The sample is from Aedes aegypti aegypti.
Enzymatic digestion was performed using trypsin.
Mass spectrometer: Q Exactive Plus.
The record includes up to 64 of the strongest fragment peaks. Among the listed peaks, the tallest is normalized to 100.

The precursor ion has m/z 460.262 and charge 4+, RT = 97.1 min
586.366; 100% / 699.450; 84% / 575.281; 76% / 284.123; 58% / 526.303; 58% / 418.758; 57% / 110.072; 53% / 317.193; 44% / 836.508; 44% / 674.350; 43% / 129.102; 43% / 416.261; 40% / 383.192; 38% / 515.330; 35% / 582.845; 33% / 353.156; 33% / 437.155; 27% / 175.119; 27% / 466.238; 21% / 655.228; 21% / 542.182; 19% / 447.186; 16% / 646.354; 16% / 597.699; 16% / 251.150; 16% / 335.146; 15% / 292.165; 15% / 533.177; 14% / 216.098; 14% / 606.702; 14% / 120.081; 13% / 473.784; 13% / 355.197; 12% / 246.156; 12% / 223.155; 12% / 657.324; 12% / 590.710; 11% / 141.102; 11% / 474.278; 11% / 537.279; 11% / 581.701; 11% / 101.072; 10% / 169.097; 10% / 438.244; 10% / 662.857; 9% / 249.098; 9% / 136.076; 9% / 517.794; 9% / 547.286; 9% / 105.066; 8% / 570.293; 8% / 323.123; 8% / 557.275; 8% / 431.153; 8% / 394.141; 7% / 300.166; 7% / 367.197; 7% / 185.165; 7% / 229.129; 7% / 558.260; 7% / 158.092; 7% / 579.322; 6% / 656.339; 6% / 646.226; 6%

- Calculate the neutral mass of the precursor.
  1837.019 Da, the result of (m/z minus 1.00728) times 4.

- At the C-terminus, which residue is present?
  Arginine (R)

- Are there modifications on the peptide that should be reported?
  No reportable modification.

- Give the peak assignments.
  175.119 y1; 246.156 y2; 317.193 y3; 416.261 y4; 515.330 y5; 586.366 y6; 699.450 y7; 836.508 y8; 418.758 y8++; 526.303 y10++; 582.845 y11++; 292.165 b2; 575.281 b5; 674.350 b6; 570.293 b10++; 158.092 y1-NH3; 229.129 y2-NH3; 300.166 y3-NH3; 474.278 y9-NH3++; 517.794 y10-NH3++; 557.275 b5-H2O; 558.260 b5-NH3; 656.339 b6-H2O; 657.324 b6-NH3; 547.286 a5; 646.354 a6; 141.102 int PA-CO; 169.097 int PA; 216.098 int SQ; 223.155 int HL-CO; 251.150 int HL; 284.123 int PAD; 335.146 int SQH-H2O; 353.156 int SQH; 383.192 int PADV; 447.186 int YPAD; 466.238 int ISQH; 101.072 Q immonium; 110.072 H immonium; 136.076 Y immonium

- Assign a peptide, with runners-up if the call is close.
  KYPADVISQHLAVVAAR, high

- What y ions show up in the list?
  y1, y2, y3, y4, y5, y6, y7, y8, y10 and y11.

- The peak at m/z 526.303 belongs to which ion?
  m/z: 526.303 | Ion: y10++ | Description: the last 10 residues (SQHLAVVAAR), charge 2+

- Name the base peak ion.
  The signal at m/z 586.366 is annotated y6: the last 6 residues (AVVAAR), charge 1+.